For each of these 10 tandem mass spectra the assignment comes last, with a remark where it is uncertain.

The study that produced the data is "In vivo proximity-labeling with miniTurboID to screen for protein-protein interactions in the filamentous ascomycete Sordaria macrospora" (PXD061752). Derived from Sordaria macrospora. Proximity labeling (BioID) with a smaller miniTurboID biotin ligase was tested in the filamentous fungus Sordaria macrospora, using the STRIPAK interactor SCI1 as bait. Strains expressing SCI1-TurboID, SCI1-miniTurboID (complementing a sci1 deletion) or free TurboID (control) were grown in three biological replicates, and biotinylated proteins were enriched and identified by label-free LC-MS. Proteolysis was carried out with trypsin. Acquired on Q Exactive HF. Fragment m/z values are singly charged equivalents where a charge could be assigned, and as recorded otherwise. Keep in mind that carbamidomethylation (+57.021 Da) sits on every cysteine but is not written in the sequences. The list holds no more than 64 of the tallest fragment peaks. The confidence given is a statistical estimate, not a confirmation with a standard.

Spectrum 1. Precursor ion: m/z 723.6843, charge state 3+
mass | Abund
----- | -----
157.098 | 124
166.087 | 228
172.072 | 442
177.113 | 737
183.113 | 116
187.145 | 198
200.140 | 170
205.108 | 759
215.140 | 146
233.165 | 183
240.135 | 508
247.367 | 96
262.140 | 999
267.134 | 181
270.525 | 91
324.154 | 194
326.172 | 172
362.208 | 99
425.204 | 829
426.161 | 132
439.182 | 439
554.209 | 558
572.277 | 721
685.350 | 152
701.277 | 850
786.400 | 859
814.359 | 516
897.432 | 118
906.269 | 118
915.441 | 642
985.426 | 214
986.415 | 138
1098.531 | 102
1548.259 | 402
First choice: GVPPEDDFLGNLETLFYDK
Chance of being right: 90%
Mass error: -0.1 ppm; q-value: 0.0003
Annotation: 157.098 b2; 262.140 y2; 324.154 internal-PPE; 362.208 internal-TLF; 425.204 y3; 439.182 internal-PPED; 554.209 internal-PPEDD; 572.277 y4; 685.350 y5; 701.277 internal-PPEDDF; 786.400 y6; 897.432 y7-H2O; 915.441 y7

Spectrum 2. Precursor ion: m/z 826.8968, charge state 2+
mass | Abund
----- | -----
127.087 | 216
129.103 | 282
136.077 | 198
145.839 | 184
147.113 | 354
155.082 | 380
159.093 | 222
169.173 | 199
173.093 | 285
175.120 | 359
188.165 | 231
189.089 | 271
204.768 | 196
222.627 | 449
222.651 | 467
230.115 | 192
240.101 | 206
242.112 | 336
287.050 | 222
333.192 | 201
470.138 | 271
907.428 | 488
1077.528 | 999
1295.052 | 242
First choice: ATSSTQGLGSTSGNAWK
Chance of being right: 90%
Mass error: -0.7 ppm; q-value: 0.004
Annotation: 129.103 y1-H2O; 147.113 y1; 155.082 b2-H2O; 159.093 immonium W; 173.093 b2; 189.089 internal-TS; 230.115 internal-TQ; 242.112 b3-H2O; 333.192 y2; 907.428 y9; 1077.528 y11

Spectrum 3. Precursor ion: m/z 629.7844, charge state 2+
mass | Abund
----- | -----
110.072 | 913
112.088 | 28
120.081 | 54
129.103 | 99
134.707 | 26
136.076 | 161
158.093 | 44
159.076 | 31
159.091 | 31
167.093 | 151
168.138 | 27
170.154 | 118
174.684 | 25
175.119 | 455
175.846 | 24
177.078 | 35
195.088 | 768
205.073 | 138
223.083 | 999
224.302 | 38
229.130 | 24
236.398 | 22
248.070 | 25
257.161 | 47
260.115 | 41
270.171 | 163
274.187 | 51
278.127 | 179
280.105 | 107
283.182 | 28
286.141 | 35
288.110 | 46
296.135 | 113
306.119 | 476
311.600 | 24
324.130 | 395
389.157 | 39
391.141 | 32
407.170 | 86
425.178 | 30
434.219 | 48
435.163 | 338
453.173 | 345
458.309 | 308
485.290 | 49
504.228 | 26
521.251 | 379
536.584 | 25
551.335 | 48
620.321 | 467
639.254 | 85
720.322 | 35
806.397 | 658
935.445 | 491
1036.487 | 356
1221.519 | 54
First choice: none found

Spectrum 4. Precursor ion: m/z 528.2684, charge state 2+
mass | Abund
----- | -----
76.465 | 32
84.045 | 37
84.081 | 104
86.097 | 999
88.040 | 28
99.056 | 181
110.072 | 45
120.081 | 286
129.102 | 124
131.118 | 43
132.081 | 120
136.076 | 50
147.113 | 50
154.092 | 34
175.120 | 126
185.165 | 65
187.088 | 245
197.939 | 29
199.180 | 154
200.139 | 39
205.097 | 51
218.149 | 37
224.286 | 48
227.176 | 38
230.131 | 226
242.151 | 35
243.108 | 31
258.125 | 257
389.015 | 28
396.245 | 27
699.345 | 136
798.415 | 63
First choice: AWVGGFGYAK
Chance of being right: 85%
Runners-up: anything else, 15%
Mass error: -1.3 ppm; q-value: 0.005
Annotation: 84.081 immonium K-NH3; 120.081 immonium F; 129.102 y1-H2O; 136.076 immonium Y; 147.113 y1; 200.139 y2-H2O; 218.149 y2; 230.131 a2; 258.125 b2; 699.345 y7; 798.415 y8

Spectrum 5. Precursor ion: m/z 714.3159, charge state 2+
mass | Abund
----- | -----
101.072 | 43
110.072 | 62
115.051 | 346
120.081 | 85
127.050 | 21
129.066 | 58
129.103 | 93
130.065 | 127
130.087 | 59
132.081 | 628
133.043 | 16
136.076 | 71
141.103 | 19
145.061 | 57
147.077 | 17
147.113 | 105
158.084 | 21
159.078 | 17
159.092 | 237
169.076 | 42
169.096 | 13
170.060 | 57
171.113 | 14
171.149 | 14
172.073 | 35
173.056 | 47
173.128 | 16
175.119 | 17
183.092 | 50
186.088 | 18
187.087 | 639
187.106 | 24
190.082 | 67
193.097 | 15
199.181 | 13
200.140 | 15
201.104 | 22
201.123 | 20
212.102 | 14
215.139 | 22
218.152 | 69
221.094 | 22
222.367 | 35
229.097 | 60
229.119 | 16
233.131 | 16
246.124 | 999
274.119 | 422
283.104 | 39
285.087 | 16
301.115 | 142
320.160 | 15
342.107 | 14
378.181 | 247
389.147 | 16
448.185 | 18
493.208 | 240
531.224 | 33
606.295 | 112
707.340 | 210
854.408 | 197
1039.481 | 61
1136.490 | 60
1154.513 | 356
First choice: unknown

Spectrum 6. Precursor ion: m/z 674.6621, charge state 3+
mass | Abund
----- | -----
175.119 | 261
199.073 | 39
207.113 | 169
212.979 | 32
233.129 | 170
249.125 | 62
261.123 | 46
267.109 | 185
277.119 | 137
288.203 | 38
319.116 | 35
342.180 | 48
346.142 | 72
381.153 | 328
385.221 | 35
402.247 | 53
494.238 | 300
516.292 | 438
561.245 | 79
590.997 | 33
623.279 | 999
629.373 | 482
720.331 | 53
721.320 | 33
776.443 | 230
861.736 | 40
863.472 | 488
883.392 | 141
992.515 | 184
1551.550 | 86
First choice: no peptide assigned

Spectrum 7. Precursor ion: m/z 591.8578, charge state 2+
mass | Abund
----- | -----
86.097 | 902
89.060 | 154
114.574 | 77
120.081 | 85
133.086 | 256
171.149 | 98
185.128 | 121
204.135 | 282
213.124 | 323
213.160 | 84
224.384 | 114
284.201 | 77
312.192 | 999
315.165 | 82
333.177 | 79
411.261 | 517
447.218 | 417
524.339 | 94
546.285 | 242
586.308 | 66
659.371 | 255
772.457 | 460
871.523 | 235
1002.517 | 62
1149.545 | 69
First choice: not identified

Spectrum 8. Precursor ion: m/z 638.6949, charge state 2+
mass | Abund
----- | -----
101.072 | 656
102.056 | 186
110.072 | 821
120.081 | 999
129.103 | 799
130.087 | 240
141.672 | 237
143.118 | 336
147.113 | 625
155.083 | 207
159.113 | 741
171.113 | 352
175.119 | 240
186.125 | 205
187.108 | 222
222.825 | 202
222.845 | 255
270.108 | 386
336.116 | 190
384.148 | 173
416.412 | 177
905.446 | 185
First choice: not identified

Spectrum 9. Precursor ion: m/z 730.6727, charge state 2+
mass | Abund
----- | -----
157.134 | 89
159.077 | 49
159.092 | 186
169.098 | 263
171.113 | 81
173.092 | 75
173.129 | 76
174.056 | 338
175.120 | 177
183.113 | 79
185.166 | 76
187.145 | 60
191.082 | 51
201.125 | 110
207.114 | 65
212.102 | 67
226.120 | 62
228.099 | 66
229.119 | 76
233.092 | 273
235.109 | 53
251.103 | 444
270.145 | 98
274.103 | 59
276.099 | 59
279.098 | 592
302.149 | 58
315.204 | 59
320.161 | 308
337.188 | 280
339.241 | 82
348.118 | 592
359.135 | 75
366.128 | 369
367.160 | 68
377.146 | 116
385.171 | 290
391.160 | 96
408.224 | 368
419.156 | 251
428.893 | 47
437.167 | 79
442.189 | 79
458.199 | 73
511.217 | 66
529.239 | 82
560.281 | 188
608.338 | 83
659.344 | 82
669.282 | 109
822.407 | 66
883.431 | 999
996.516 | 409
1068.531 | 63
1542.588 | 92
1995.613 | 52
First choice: no peptide assigned

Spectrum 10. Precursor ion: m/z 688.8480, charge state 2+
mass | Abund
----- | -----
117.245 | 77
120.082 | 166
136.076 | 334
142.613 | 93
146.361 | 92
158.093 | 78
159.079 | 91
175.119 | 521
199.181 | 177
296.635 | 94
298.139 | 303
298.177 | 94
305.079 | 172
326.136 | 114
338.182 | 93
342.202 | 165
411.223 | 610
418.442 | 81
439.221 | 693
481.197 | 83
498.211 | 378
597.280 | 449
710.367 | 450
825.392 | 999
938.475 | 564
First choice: unidentified